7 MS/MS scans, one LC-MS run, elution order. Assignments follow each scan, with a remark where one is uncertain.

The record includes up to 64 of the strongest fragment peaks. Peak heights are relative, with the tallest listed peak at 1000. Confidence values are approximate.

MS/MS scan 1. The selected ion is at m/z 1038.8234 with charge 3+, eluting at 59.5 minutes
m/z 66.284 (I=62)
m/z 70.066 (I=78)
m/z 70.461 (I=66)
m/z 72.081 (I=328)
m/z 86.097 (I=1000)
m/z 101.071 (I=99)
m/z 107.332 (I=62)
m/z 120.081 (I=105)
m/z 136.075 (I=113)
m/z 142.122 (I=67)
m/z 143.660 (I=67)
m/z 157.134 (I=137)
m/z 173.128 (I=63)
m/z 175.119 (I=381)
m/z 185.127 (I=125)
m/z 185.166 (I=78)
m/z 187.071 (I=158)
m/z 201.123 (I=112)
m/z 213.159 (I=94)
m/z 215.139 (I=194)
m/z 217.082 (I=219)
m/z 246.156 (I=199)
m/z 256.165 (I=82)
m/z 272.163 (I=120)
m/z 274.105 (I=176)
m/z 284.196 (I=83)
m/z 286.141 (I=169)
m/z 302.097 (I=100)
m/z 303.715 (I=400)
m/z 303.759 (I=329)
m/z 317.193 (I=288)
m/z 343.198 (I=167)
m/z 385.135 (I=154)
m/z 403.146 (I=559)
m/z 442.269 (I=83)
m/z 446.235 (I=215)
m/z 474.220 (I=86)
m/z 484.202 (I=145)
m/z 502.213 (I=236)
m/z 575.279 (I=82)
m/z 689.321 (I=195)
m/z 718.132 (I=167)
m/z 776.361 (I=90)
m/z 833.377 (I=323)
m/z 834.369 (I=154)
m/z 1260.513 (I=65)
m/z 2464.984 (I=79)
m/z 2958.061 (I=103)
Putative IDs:
- TDGEVFGAYSHM(ox)GGSISALAVLTGSNEEAAR isolated at M+1 (prob. 0.90)
Modified residues: oxidation on M12 | Bonds covered: 12 of 30 | Species: Fructobacillus tropaeoli | Observed mass: 3113.448 Da (M+1 peak)
Fragment matches:
mz,ion
175.119,y(1)
246.156,y(2)
317.193,y(3)
446.235,y(4)
575.279,y(5)
689.321,y(6)
776.361,y(7)
833.377,y(8)
217.082,b(2)
274.105,b(3)
403.146,b(4)
502.213,b(5)
385.135,b(4)-18
484.202,b(5)-18
474.220,a(5)
157.134,int(AL-28)
173.128,int(SI-28)
185.127,int(AL)
185.166,int(VL-28)
187.071,int(GE)
201.123,int(SI)
213.159,int(VL)
215.139,int(LT)
256.165,int(ALA)
272.163,int(ISA)
284.196,int(LAV)
286.141,int(GEV)
302.097,int(DGE)
343.198,int(SALA)
72.081,imm(V)
86.097,imm(L/I)
120.081,imm(F)
136.075,imm(Y)

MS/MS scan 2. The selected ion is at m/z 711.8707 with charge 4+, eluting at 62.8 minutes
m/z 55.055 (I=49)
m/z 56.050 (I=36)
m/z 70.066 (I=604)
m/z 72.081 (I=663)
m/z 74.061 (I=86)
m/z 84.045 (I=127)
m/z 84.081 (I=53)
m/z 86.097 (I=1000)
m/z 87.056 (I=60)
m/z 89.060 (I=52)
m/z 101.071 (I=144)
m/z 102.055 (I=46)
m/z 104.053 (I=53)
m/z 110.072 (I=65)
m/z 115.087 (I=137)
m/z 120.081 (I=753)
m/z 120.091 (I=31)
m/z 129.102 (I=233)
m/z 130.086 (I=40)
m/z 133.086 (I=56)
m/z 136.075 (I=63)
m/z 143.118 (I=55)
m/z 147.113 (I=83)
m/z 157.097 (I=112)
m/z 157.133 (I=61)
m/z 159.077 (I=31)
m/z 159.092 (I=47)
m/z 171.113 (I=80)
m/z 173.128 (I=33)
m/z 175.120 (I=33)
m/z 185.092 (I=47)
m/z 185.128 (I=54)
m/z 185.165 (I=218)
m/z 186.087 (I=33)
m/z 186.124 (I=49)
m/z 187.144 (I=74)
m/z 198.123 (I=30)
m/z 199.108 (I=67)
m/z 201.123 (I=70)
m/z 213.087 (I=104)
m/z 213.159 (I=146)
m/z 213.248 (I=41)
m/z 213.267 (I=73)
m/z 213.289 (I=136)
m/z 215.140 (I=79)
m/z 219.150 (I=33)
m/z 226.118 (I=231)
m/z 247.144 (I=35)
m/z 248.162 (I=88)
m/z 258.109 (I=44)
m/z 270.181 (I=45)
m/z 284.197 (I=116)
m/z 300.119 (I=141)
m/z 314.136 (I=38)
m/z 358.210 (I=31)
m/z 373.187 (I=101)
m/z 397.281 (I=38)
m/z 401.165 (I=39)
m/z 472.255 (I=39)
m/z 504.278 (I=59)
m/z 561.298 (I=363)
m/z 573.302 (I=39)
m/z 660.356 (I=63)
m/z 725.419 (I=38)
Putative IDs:
- LVALEQAFPQFVTPDSPTQNVGGAQTK isolated at M+1 (prob. 0.90)
Modified residues: none | Bonds covered: 8 of 26 | Species: Fructobacillus tropaeoli | Observed mass: 2843.454 Da (M+1 peak)
Fragment matches:
mz,ion
147.113,y(1)
74.061,y(1)^2
248.162,y(2)
504.278,y(5)
561.298,y(6)
213.159,b(2)
284.197,b(3)
397.281,b(4)
725.419,b(7)
129.102,y(1)-18
130.086,y(1)-17
358.210,y(3)-18
185.165,a(2)
143.118,int(VA-28)
157.097,int(VG)
157.133,int(AL-28)
171.113,int(VA)
173.128,int(VT-28)
185.092,int(SP)
185.128,int(AL)
186.087,int(GGA)
198.123,int(PQ-28)
199.108,int(TP)
201.123,int(VT)
213.087,int(PD)
219.150,int(FV-28)
226.118,int(PQ)
247.144,int(FV)
258.109,int(EQ)
300.119,int(PDS)
314.136,int(TPD)
373.187,int(FPQ)
401.165,int(TPDS)
472.255,int(PQFV)
573.302,int(PQFVT)
70.066,imm(P)
72.081,imm(V)
84.045,imm(E-18)
84.081,imm(K-17)
86.097,imm(L/I)
87.056,imm(N)
101.071,imm(Q)
102.055,imm(E)
120.081,imm(F)

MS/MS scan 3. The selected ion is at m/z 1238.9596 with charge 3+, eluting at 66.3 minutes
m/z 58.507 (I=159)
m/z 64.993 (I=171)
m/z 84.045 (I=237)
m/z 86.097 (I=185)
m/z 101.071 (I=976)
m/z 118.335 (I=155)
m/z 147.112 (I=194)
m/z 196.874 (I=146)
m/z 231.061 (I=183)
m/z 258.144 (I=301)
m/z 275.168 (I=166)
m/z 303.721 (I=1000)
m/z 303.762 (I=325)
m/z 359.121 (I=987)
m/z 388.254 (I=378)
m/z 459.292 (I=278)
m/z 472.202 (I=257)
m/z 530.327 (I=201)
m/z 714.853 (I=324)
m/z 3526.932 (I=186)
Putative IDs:
- DDQISQATTGITNALQTGQGNITAAQQVADATAALQK isolated at M+1 (prob. 0.55)
Observed mass: 3713.857 Da (M+1 peak)
Fragment matches:
mz,ion
147.112,y(1)
275.168,y(2)
388.254,y(3)
459.292,y(4)
530.327,y(5)
231.061,b(2)
359.121,b(3)
472.202,b(4)
258.144,y(2)-17
84.045,imm(Q-17)
86.097,imm(L/I)
101.071,imm(Q)

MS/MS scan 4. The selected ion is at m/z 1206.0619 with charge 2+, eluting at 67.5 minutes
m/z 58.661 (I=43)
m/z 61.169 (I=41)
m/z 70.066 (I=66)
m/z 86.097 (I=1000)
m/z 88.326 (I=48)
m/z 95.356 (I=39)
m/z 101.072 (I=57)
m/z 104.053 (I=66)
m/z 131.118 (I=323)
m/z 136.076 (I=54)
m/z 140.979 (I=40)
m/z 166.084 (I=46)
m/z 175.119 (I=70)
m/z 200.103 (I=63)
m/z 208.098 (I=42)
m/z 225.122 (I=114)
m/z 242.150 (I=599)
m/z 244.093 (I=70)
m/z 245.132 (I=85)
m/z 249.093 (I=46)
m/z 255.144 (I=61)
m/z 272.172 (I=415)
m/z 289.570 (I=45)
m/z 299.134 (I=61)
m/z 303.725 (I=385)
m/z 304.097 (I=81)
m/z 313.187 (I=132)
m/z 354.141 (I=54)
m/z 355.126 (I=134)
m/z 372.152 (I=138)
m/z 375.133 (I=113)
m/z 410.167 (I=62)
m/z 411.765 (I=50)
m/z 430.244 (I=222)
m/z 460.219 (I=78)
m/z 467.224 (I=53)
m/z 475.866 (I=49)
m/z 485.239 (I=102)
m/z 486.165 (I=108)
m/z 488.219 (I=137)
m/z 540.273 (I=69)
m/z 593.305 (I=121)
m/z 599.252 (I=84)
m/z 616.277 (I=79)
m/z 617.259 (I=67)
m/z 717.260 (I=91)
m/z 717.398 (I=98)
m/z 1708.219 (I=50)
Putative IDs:
- IQAGDMLEYAEYVGNYYGTPR isolated at M+1 (prob. 0.90)
Modified residues: none | Bonds covered: 8 of 20 | Species: Fructobacillus tropaeoli | Observed mass: 2410.109 Da (M+1 peak)
Fragment matches:
mz,ion
175.119,y(1)
272.172,y(2)
430.244,y(4)
593.305,y(5)
242.150,b(2)
313.187,b(3)
485.239,b(5)
616.277,b(6)
255.144,y(2)-17
225.122,b(2)-17
467.224,b(5)-18
599.252,b(6)-17
200.103,int(QA)
244.093,int(AGD)
245.132,int(ML)
304.097,int(GDM)
372.152,int(QAGD)
375.133,int(AGDM)
70.066,imm(P)
86.097,imm(L/I)
101.072,imm(Q)
104.053,imm(M)
136.076,imm(Y)

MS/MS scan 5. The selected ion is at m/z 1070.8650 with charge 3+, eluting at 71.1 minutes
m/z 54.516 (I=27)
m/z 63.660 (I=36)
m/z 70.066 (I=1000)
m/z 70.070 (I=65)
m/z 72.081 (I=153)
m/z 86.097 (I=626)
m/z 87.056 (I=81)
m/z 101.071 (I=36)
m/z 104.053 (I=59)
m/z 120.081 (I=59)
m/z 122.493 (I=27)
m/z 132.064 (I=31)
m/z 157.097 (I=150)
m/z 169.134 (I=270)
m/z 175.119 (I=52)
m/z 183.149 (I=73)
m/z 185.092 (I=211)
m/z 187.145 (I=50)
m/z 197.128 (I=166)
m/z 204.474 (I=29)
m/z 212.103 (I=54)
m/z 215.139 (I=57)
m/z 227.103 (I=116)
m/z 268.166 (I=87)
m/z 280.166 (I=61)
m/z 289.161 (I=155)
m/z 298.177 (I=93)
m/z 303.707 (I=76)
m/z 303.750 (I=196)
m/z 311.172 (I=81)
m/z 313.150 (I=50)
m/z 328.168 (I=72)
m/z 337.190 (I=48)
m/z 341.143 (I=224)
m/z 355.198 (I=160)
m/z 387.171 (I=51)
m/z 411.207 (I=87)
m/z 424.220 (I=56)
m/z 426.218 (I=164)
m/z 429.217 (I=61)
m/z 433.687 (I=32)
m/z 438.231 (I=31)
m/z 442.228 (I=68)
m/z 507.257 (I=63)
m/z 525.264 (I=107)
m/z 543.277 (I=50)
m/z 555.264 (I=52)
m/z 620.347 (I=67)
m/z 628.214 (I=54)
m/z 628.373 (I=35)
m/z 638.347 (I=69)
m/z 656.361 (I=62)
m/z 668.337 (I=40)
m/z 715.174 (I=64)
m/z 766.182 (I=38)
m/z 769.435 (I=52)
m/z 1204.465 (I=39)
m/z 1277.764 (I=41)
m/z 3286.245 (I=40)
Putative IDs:
- SPIGSTILFGDDPENPVMTATIVGELEHGGR isolated at M+1 (prob. 0.90)
Modified residues: none | Bonds covered: 12 of 30 | Species: Fructobacillus tropaeoli | Observed mass: 3209.573 Da (M+1 peak)
Fragment matches:
mz,ion
175.119,y(1)
289.161,y(3)
426.218,y(4)
555.264,y(5)
668.337,y(6)
185.092,b(2)
298.177,b(3)
355.198,b(4)
442.228,b(5)
543.277,b(6)
656.361,b(7)
769.435,b(8)
280.166,b(3)-18
337.190,b(4)-18
424.220,b(5)-18
525.264,b(6)-18
638.347,b(7)-18
157.097,a(2)
169.134,int(PV-28)
187.145,int(TI-28)
197.128,int(PV)
212.103,int(NP)
215.139,int(TI)
227.103,int(PE)
268.166,int(PIG)
311.172,int(NPV)
328.168,int(PVM)
341.143,int(PEN)
429.217,int(PVMT)
70.066,imm(P)
72.081,imm(V)
86.097,imm(L/I)
87.056,imm(N)
104.053,imm(M)
120.081,imm(F)

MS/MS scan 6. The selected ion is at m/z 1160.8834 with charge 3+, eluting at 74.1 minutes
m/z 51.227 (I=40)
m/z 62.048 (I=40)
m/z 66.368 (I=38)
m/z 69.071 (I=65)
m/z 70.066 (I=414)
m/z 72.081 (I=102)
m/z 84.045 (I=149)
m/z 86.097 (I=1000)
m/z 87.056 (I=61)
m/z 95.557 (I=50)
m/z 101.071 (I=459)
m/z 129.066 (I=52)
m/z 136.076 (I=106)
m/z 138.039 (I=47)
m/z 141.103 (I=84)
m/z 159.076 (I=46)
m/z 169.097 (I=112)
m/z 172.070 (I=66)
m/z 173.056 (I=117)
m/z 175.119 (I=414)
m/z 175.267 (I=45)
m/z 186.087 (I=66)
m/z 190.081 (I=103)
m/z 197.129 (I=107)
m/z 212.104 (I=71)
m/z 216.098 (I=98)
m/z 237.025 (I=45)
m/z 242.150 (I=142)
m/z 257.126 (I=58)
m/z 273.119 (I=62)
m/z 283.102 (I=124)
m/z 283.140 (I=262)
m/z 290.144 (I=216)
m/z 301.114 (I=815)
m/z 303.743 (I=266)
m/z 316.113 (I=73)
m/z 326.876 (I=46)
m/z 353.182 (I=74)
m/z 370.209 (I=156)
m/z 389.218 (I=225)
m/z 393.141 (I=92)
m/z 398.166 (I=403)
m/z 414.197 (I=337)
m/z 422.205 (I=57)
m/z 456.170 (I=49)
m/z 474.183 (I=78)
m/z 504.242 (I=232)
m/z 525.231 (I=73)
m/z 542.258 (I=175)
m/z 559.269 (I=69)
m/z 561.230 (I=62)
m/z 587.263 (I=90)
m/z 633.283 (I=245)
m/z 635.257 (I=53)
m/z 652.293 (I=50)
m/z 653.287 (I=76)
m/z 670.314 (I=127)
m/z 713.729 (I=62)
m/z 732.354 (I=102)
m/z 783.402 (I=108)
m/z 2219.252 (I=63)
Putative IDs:
- DGQLQQIGTGEEILTNPANDYVENFVEDVDR isolated at M+2 (prob. 0.85)
Modified residues: none | Bonds covered: 12 of 30 | Observed mass: 3479.628 Da (M+2 peak)
Fragment matches:
mz,ion
175.119,y(1)
290.144,y(2)
389.218,y(3)
504.242,y(4)
633.283,y(5)
732.354,y(6)
173.056,b(2)
301.114,b(3)
414.197,b(4)
542.258,b(5)
670.314,b(6)
783.402,b(7)
283.102,b(3)-18
525.231,b(5)-17
653.287,b(6)-17
273.119,a(3)
141.103,int(PA-28)
159.076,int(GT)
169.097,int(PA)
186.087,int(GQ)
212.104,int(NP)
216.098,int(TN)
242.150,int(QL)
257.126,int(QQ)
283.140,int(NPA)
316.113,int(GEE)
370.209,int(QLQ)
393.141,int(NDY)
398.166,int(PAND)
561.230,int(PANDY)
70.066,imm(P)
72.081,imm(V)
84.045,imm(E-18)
86.097,imm(L/I)
87.056,imm(N)
101.071,imm(Q)
136.076,imm(Y)

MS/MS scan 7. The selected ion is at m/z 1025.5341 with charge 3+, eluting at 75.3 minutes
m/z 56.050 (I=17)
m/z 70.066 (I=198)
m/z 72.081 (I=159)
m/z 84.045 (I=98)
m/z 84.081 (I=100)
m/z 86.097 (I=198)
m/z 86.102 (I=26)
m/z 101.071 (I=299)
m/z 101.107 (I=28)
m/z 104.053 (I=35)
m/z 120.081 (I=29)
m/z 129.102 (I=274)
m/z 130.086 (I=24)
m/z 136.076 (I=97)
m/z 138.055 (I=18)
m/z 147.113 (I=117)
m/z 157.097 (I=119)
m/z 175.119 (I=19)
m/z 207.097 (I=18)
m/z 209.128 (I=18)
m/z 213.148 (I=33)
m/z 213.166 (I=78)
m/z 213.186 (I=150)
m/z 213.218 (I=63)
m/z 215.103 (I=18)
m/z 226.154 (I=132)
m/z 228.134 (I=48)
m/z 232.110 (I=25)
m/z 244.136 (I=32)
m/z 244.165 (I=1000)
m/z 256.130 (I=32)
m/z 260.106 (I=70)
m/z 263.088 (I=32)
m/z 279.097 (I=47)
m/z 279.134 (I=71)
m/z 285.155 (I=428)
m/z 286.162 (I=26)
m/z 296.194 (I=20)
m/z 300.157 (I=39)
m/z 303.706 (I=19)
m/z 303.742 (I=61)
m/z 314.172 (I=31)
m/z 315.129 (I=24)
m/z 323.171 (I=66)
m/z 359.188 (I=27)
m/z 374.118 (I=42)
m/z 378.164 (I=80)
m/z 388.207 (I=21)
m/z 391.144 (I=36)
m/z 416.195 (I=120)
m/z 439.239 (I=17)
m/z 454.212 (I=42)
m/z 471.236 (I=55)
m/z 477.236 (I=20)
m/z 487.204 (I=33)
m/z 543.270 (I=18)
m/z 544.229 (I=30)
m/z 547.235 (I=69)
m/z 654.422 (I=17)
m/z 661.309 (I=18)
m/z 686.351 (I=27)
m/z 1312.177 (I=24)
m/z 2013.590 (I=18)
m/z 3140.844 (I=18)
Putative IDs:
- GVQMMLDAVVDYLPGPLEVRPYVATDPK isolated at M+1 (prob. 0.90)
Modified residues: none | Bonds covered: 7 of 27 | Species: Fructobacillus tropaeoli | Observed mass: 3073.580 Da (M+1 peak)
Fragment matches:
mz,ion
147.113,y(1)
244.165,y(2)
359.188,y(3)
157.097,b(2)
285.155,b(3)
416.195,b(4)
547.235,b(5)
130.086,y(1)-17
226.154,y(2)-18
388.207,y(7)-18^2
129.102,a(2)
215.103,int(VD)
228.134,int(VQ)
232.110,int(QM-28)
260.106,int(QM)
263.088,int(MM)
279.097,int(DY)
300.157,int(LDA)
314.172,int(VVD)
378.164,int(VDY)
391.144,int(QMM)
477.236,int(VVDY)
70.066,imm(P)
72.081,imm(V)
84.045,imm(E-18)
84.081,imm(K-17)
86.097,imm(L/I)
101.071,imm(Q)
101.107,imm(K)
104.053,imm(M)
136.076,imm(Y)

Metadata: The sample originates from Fructobacillus tropaeoli. The study examines how the lactic acid bacterium Fructobacillus tropaeoli CRL 2034 makes selenoproteins. Cells were grown with 0 or 5 ppm selenium, and their cell-free extracts were separated by size-exclusion chromatography with selenium detection by ICP-MS. The main selenium peak was then digested and analysed by shotgun proteomics. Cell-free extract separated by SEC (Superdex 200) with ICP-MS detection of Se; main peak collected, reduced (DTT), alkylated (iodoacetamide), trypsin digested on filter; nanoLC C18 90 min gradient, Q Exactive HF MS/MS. The sample: strain: CRL 2034; material: cell-free extract; medium: MRSf; time: 24 h growth; extract: size-exclusion chromatography selenium peak fraction, trypsin digest. The proteins had been digested by trypsin. The measurements used Q Exactive HF as the mass spectrometer and HCD for fragmentation.